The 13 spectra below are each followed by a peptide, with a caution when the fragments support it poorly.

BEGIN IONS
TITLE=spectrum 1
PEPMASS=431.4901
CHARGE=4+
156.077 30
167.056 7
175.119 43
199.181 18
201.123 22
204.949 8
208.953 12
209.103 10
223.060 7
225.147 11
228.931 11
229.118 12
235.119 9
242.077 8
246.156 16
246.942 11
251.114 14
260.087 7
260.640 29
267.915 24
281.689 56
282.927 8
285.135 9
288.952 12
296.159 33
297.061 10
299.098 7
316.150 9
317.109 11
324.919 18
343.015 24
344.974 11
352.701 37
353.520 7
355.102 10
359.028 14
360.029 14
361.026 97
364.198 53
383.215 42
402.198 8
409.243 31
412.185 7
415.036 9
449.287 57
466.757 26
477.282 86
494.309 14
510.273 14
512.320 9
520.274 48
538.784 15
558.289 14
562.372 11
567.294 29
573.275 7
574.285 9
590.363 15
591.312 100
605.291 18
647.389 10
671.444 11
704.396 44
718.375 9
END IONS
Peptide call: LPH[Oxidation]IIGGSDLIAHHAR, tentative, 45%; LP[Oxidation]HIIGGSDLIAHHAR, speculative, 30%
The doubt is over which residue is modified.
Peak labels, taking the likeliest candidate: y1 (175.119), y2 (246.156), y3 (383.215), y4 (520.274), y4++ (260.640), y5 (591.312), y5++ (296.159), y7++ (409.243), y8++ (466.757), y10++ (538.784), y11++ (567.294), b3 (364.198), b4 (477.282), b5 (590.363), b6 (647.389), y5-NH3 (574.285), y11-H2O++ (558.289), a4 (449.287), a5 (562.372), int(DL-CO) (201.123), int(AH) (209.103), int(DL) (229.118), int(GSD-H2O) (242.077), int(PH[Oxidation]) (251.114), int(GSD) (260.087), int(SDL) (316.150), int(GGSD) (317.109)

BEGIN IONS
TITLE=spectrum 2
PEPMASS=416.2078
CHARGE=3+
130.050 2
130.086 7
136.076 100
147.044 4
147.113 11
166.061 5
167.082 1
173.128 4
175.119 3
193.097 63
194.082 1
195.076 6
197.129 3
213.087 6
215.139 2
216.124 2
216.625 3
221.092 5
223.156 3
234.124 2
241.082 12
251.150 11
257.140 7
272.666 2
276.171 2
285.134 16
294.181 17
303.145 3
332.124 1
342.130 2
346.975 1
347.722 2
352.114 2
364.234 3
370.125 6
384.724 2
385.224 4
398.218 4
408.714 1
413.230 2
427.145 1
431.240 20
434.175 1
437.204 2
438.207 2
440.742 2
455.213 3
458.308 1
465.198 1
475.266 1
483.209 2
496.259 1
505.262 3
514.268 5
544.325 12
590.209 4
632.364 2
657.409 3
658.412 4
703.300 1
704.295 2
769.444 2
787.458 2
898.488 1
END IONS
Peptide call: GYEEE[Dehydrated]IIHFK, fair, 65%; GYE[Dehydrated]EEIIHFK, speculative, 20%; GYEE[Dehydrated]EIIHFK, speculative, 10%
The doubt is over which residue is modified.
Peak labels, taking the likeliest candidate: y1 (147.113), y2 (294.181), y3 (431.240), y3++ (216.124), y4 (544.325), y4++ (272.666), y5 (657.409), y6++ (384.724), b2 (221.092), b5 (590.209), b6 (703.300), y1-NH3 (130.086), y2-H2O (276.171), y3-H2O (413.230), b3-H2O (332.124), a2 (193.097), int(EE[Dehydrated]-CO) (213.087), int(IH-CO) (223.156), int(EE[Dehydrated]) (241.082), int(IH) (251.150), int(HF-CO) (257.140), int(HF) (285.134), int(EEE[Dehydrated]-H2O) (352.114), int(IIH) (364.234), int(EEE[Dehydrated]) (370.125), int(IHF) (398.218), int(E[Dehydrated]IIH) (475.266), int(EEE[Dehydrated]I) (483.209), imm(Y) (136.076)

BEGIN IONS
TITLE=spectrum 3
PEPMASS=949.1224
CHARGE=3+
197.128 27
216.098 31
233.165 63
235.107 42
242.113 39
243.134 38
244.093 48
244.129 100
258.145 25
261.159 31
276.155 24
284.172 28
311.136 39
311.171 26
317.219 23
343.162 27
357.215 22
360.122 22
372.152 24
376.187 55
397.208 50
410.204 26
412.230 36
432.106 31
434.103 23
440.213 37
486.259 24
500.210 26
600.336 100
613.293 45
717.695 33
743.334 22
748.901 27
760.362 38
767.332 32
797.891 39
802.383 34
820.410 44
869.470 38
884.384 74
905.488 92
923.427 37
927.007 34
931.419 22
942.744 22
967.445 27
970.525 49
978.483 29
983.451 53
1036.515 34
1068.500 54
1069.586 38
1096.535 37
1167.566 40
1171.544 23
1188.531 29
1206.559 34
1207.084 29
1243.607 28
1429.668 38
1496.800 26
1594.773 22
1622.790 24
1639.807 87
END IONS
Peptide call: NEQQLFYISQPGSSVVTSLS[Phospho]PGEAVK, firm, 99%
Peak labels: y3 (317.219), y6 (600.336), y7 (767.332), y9 (967.445), y10 (1068.500), y11 (1167.566), y16 (1594.773), y16++ (797.891), b2 (244.093), b3 (372.152), b4 (500.210), b5 (613.293), b6 (760.362), b7 (923.427), b8 (1036.515), y5-NH3 (486.259), y9-H3PO4 (869.470), y10-H3PO4 (970.525), y11-H3PO4 (1069.586), y16-H3PO4 (1496.800), y16-H3PO4++ (748.901), b6-NH3 (743.334), a2 (216.098), int(PGS) (242.113)

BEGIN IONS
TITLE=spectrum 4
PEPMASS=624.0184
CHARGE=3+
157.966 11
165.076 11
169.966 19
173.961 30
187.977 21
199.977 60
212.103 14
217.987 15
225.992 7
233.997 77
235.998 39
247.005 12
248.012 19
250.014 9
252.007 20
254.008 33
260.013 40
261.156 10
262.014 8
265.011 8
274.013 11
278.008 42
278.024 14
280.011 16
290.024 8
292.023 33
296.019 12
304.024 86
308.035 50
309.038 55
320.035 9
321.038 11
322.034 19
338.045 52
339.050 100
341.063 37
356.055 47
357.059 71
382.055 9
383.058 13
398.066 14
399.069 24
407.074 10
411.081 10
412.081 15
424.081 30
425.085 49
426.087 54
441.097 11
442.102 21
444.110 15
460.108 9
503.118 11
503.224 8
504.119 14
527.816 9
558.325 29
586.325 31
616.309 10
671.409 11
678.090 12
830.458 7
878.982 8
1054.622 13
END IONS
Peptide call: IPNYQLSPTK[Carbamidomethyl]LPSINK, tentative, 40%
Peak labels: y2 (261.156), y5 (558.325), y6 (671.409), y9 (1054.622), y9++ (527.816), y14++ (830.458), y15++ (878.982), y15+++ (586.325), b5 (616.309)

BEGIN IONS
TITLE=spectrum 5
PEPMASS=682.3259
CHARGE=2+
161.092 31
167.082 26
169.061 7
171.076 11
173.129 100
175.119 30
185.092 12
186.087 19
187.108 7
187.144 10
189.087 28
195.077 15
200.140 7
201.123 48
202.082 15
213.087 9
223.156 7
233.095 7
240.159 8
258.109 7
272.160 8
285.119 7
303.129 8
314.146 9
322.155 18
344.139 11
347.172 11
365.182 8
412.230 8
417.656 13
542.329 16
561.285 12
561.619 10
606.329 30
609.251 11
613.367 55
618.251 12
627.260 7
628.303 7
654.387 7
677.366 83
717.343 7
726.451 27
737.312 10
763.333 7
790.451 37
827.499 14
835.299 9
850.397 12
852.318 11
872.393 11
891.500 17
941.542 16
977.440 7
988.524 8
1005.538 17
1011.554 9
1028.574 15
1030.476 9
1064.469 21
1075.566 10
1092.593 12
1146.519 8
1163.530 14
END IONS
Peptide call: SIANQIQEDW[Dioxidation]K, fair, 70%
Peak labels: y2 (365.182), y4 (609.251), y5 (737.312), y6 (850.397), y9 (1163.530), b2 (201.123), b3 (272.160), y2-H2O (347.172), y9-NH3 (1146.519), a2 (173.129), int(ANQ) (314.146)

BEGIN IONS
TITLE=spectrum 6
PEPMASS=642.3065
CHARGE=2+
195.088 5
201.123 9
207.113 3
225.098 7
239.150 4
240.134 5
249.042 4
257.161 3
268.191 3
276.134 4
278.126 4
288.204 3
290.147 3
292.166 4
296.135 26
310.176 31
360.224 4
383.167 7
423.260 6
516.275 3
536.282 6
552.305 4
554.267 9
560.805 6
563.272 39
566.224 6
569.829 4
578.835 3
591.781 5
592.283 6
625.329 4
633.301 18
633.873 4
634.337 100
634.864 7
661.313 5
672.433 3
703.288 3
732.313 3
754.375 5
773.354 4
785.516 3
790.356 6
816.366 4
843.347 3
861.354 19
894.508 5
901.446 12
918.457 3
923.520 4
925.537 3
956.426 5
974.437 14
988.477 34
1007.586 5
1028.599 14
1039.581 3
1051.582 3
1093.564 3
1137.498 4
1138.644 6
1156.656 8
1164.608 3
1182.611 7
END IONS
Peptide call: TGHSFW[Oxidation]EIYK, good, 90%
Peak labels: y2 (310.176), y3 (423.260), y4 (552.305), y5 (754.375), y6 (901.446), y7 (988.477), y8++ (563.272), y9++ (591.781), b3 (296.135), b4 (383.167), b6 (732.313), b7 (861.354), b8 (974.437), b9 (1137.498), y2-H2O (292.166), y8-H2O++ (554.267), b3-H2O (278.126), b7-H2O (843.347), b8-H2O (956.426), prec-H2O++ (633.301), int(GH) (195.088), int(HS) (225.098), int(SFW[Oxidation]E) (566.224), y9++ iso1 (592.283)

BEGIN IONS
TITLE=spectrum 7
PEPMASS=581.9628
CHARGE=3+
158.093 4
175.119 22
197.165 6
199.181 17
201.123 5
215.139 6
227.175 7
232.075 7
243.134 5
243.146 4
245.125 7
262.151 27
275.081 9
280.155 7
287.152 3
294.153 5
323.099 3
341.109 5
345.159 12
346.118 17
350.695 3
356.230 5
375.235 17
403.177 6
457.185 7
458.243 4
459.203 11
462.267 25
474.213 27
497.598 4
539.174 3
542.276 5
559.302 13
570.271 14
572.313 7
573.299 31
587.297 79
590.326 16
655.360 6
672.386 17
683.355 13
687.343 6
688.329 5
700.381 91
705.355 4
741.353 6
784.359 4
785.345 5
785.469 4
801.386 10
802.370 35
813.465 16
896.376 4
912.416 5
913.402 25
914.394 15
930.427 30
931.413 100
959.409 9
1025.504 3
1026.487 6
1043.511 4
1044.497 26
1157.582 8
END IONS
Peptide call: unidentified

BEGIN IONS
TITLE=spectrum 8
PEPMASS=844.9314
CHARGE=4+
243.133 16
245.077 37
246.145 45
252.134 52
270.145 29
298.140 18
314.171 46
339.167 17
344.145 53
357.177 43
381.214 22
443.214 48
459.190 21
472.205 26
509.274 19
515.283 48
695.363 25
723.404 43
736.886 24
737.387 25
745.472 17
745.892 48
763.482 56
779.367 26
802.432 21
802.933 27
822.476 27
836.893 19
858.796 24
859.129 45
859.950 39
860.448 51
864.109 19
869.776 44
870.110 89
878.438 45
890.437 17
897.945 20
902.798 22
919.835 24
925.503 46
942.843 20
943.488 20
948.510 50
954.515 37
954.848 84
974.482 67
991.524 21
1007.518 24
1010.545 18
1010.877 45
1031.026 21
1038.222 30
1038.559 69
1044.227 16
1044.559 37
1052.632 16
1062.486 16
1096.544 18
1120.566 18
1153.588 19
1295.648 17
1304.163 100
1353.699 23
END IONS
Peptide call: NLEDVVVPTMEIKVDHTGEYGNLVTIQSFK as its M+1 isotope, good, 85%; NLEDVVVPTMEIKVDHTGEYGN[Deamidated]LVTIQSFK, speculative, 5%
The 1 Da shift has two readings: isotope or deamidation.
Peak labels, taking the likeliest candidate: y3 (381.214), y4 (509.274), y6 (723.404), y7 (822.476), y23++ (1304.163), y23+++ (869.776), y24++ (1353.699), y24+++ (902.798), b3 (357.177), b4 (472.205), y23-NH3++ (1295.648), b3-H2O (339.167), y23+++ iso1 (870.110)

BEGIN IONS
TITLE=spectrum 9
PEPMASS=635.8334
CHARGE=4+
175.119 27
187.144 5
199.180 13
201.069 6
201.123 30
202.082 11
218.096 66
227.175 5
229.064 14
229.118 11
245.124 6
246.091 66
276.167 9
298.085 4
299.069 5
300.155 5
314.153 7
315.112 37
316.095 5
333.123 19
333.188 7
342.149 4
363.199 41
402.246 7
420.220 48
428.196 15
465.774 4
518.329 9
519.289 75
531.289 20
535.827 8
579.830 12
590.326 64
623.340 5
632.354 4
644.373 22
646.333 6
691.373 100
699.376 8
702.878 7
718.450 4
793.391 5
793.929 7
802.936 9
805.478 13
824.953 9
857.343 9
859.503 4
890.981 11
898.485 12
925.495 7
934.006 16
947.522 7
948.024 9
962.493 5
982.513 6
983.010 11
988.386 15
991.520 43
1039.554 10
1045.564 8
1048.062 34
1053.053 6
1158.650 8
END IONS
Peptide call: no confident match

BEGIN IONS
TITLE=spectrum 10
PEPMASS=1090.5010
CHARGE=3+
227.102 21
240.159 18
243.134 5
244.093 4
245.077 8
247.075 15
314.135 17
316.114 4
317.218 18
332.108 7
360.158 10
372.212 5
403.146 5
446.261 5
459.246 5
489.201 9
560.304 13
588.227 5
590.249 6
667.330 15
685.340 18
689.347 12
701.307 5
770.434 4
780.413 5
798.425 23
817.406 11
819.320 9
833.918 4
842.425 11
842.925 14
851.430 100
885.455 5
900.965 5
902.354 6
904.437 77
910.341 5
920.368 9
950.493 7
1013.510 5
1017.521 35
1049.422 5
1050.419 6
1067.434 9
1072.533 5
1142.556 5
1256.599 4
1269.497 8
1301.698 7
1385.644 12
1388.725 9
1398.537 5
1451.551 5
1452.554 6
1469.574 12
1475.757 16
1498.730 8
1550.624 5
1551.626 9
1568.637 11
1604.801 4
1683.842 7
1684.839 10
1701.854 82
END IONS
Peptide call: MDIETNDTFSDEAVPESSKIS[Formyl]QENEIGKK, speculative, 30%; MDIETNDTFSDEAVPESSK[Formyl]ISQENEIGKK, speculative, 5%; MDIETNDTFSDEAVPESSKISQENEIGK[Formyl]K, speculative, 5%
The doubt is over which residue is modified.
Peak labels, taking the likeliest candidate: y11 (1301.698), y12 (1388.725), y13 (1475.757), y14 (1604.801), y15 (1701.854), y15++ (851.430), y16++ (900.965), b2 (247.075), b3 (360.158), b4 (489.201), b5 (590.249), b7 (819.320), b8 (920.368), b9 (1067.434), b11 (1269.497), b12 (1398.537), b13 (1469.574), b14 (1568.637), y15-H2O (1683.842), y15-NH3 (1684.839), y15-H2O++ (842.425), y15-NH3++ (842.925), b8-H2O (902.354), b9-H2O (1049.422), b9-NH3 (1050.419), b13-H2O (1451.551), b13-NH3 (1452.554), b14-H2O (1550.624), b14-NH3 (1551.626), int(PE) (227.102), int(IE) (243.134), int(S[Formyl]Q) (244.093), int(DE) (245.077), int(PES) (314.135), int(DEA) (316.114), int(SDE) (332.108), int(SDEA) (403.146)

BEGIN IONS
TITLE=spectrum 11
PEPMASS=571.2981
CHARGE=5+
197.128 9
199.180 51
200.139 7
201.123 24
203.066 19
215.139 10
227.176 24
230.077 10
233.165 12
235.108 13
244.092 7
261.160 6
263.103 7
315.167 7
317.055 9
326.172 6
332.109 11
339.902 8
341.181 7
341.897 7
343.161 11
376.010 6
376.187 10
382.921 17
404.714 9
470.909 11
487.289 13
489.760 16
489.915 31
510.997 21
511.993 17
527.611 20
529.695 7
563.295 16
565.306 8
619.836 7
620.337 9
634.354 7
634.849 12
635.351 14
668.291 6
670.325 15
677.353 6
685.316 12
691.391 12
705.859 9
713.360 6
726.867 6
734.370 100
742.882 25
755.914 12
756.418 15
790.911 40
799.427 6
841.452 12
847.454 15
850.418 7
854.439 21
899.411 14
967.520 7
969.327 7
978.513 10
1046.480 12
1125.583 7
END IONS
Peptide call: LAQENEVDFILLGGDLFHEN[Ammonia-loss]KPSRK, tentative, 60%
Peak labels: y7 (841.452), y8 (978.513), y8++ (489.760), y9 (1125.583), y9++ (563.295), y10++ (619.836), y11++ (677.353), y12++ (705.859), y12+++ (470.909), y13++ (734.370), y13+++ (489.915), y14++ (790.911), y14+++ (527.611), y15++ (847.454), y15+++ (565.306), b6 (685.316), b8 (899.411), b9 (1046.480), b6-NH3 (668.291), int(GGD) (230.077), int(NEV) (343.161), int(DFI) (376.187), y10++ iso1 (620.337)

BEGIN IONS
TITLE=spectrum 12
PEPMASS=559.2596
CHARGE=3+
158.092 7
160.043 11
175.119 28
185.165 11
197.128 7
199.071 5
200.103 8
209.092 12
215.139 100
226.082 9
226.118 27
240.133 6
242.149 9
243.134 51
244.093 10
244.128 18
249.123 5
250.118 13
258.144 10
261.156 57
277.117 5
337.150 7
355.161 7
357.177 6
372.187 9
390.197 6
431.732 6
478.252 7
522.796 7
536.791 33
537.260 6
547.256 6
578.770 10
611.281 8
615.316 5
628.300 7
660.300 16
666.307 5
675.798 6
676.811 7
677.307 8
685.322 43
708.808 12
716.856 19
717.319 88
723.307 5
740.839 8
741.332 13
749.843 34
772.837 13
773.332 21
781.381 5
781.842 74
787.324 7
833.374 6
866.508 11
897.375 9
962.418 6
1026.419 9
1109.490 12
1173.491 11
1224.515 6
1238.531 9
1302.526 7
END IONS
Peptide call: IENYMK[Carbamidomethyl]SSEFENK, tentative, 40%; IENYM[Carbamidomethyl]KSSEFENK, speculative, 30%
The doubt is over which residue is modified.
Peak labels, taking the likeliest candidate: y2 (261.156), y3 (390.197), y4 (537.260), y5 (666.307), y9++ (578.770), y10++ (660.300), y11++ (717.319), y12++ (781.842), b2 (243.134), b3 (357.177), y2-NH3 (244.128), y3-H2O (372.187), y11-NH3++ (708.808), y12-H2O++ (772.837), y12-NH3++ (773.332), a2 (215.139), int(EN-H2O) (226.082), int(EN) (244.093), int(EF-CO) (249.123), int(EF) (277.117)

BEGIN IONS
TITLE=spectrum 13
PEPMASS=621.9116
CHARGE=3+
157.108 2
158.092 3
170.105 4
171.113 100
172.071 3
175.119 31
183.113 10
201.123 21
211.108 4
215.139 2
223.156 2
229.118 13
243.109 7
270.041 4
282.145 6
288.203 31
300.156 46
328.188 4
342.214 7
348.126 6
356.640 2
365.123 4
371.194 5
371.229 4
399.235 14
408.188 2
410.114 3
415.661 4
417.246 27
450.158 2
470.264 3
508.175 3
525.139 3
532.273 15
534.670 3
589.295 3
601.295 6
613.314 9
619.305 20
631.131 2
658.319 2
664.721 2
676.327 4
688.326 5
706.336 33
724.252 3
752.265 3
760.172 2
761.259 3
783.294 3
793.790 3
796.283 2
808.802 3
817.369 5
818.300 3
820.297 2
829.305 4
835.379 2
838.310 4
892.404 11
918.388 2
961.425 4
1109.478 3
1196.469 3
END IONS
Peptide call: AVEVAGNYDGESSDELR + an iron(III) ion in place of three protons (+52.911 Da) (site open), good, 90%
Peak labels: y1 (175.119), y2 (288.203), y3 (417.246), y4 (532.273), y5 (619.305), y6 (706.336), y7 (835.379), y8 (892.404), b2 (171.113), b3 (300.156), b5 (470.264), y1-H2O (157.108), y1-NH3 (158.092), y3-H2O (399.235), y5-H2O (601.295), y6-H2O (688.326), y7-H2O (817.369), y13-H2O++ (724.252), y15-H2O++ (838.310), b3-H2O (282.145), int(GN) (172.071), int(VE-CO) (201.123), int(VE-H2O) (211.108), int(VE) (229.118), int(AGN) (243.109), int(VEV) (328.188)

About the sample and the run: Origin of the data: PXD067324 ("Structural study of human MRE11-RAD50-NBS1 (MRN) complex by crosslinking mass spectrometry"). The sample comes from Homo sapiens. Protease for the digest: trypsin. Data acquired on Orbitrap Exploris 480. Peaks come from MaxQuant's processed lists, in which most multiply charged fragments are given as 1+.